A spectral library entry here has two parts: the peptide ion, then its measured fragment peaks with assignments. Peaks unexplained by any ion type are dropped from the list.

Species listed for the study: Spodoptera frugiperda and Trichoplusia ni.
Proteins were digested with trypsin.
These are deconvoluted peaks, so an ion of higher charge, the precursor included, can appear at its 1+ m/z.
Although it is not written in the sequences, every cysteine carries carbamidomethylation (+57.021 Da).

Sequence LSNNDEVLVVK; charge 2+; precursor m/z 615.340
m/z 129.102 (I=21.3) <y1-H2O>
m/z 130.086 (I=13.2) <y1-NH3>
m/z 147.113 (I=24.6) <y1>
m/z 173.129 (I=39.9) <a2>
m/z 201.123 (I=54.9) <b2>
m/z 202.083 (I=12.5) <internal SN>
m/z 213.159 (I=13.2) <internal VL>
m/z 246.182 (I=76.0) <y2>
m/z 345.253 (I=48.4) <y3>
m/z 458.333 (I=39.6) <y4>
m/z 557.400 (I=16.3) <y5>
m/z 686.445 (I=25.7) <y6>
m/z 801.470 (I=17.9) <y7>
m/z 915.516 (I=61.4) <y8>
m/z 1029.559 (I=44.3) <y9>
m/z 1116.590 (I=100.0) <y10>
Match confidence: 0.99

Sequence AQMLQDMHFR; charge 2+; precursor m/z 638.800
m/z 120.081 (I=4.1) <imm(F)>
m/z 175.119 (I=9.3) <y1>
m/z 183.076 (I=19.2) <b2-NH3>
m/z 200.103 (I=82.2) <b2>
m/z 322.188 (I=9.6) <y2>
m/z 331.145 (I=26.8) <b3>
m/z 459.245 (I=7.2) <y3>
m/z 590.290 (I=28.2) <y4>
m/z 705.320 (I=30.8) <y5>
m/z 816.356 (I=10.2) <y6-NH3>
m/z 833.372 (I=81.2) <y6>
m/z 946.456 (I=78.7) <y7>
m/z 1077.501 (I=100.0) <y8>
Match confidence: 0.99